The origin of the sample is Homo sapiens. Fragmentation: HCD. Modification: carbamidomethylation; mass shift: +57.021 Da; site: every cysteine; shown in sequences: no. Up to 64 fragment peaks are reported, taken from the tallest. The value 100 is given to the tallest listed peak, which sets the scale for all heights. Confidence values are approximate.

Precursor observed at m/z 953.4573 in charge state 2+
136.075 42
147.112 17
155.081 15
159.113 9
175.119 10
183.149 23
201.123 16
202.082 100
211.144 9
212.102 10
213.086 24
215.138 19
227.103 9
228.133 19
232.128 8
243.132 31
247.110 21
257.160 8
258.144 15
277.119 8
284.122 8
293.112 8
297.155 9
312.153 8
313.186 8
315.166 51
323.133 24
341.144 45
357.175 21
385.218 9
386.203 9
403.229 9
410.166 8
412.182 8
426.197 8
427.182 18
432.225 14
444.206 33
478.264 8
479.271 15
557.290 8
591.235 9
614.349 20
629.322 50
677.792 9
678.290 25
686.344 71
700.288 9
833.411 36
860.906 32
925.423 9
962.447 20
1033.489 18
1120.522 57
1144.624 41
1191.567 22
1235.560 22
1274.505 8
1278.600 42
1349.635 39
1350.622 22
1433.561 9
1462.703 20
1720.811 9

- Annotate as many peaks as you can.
  202.082 → b2
686.344 → y6
1120.522 → y10
315.166 → b3
629.322 → y5
1278.600 → y12
1349.635 → y13
833.411 → y7
444.206 → b4
243.132 → int. LE
1191.567 → y11
357.175 → int. NLE
1462.703 → y14
962.447 → y8
228.133 → int. NL
215.138 → int. LE-CO
427.182 → b4-NH3
1033.489 → y9
147.112 → y1
155.081 → int. GP
258.144 → y2-NH3
403.229 → y3
297.155 → b3-H2O
386.203 → y3-NH3
227.103 → int. PE
385.218 → y3-H2O
412.182 → int. GPEQ
257.160 → y2-H2O
277.119 → int. EF
557.290 → b5
426.197 → b4-H2O
284.122 → int. GPE

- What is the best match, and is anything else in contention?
  SNLELASASAEFGPEQQK - 99%

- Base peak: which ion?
  m/z 202.082: b2, the first 2 residues (SN), charge 1+.

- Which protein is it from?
  Ubiquitin-like modifier-activating enzyme 7 (UBA7, P41226), residues 771 to 788.

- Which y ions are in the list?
  y1, y3, y5, y6, y7, y8, y9, y10, y11, y12, y13 and y14.

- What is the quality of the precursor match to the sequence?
  The error is -6.1 ppm, given a calculated m/z of 953.4631.